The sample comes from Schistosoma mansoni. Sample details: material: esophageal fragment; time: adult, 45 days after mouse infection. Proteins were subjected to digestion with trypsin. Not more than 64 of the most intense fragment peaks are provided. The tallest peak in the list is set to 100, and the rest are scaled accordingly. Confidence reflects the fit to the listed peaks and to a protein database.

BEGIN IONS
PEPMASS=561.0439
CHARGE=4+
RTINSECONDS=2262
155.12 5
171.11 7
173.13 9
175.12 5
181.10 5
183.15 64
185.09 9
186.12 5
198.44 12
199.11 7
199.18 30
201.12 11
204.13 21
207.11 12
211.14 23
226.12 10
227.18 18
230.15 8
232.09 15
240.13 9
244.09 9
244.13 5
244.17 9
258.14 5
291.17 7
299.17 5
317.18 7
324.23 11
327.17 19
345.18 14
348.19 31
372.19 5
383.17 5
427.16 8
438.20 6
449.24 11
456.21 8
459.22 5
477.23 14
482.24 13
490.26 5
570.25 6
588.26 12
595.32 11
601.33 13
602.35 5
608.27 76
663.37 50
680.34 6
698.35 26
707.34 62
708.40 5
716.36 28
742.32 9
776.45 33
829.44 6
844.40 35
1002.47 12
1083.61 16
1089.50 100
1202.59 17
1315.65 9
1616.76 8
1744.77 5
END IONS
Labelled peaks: {"204.13": "y2", "291.17": "y3", "348.19": "y4", "477.23": "y5", "608.27": "y6", "707.34": "y7", "844.40": "y8", "1002.47": "y10", "1089.50": "y11", "1202.59": "y12", "372.19": "b3", "601.33": "b5", "716.36": "b6", "186.12": "y2-18", "459.22": "y5-18", "226.12": "b2-17", "456.21": "b4-17", "698.35": "b6-18", "173.13": "internal LS-28", "183.15": "internal PI-28", "199.18": "internal IL-28", "201.12": "internal LS", "211.14": "internal PI", "227.18": "internal IL", "230.15": "internal TK", "240.13": "internal LSG-18", "244.09": "internal NE", "244.13": "internal KD", "258.14": "internal LSG", "324.23": "internal PIL", "327.17": "internal TKD-18", "345.18": "internal TKD", "383.17": "internal SGTH"}
Best match: KNETKDPILLSGTHVMEGSGK
Posterior probability: 0.99
PTMs: none
Theoretical neutral mass: 2240.1471 Da
Matched intensity: 69%
Bond coverage: 13 of 20
Residues whose order the peaks leave open: K1-E3, T4-K5, P7-L9, G12-T13, G20-K21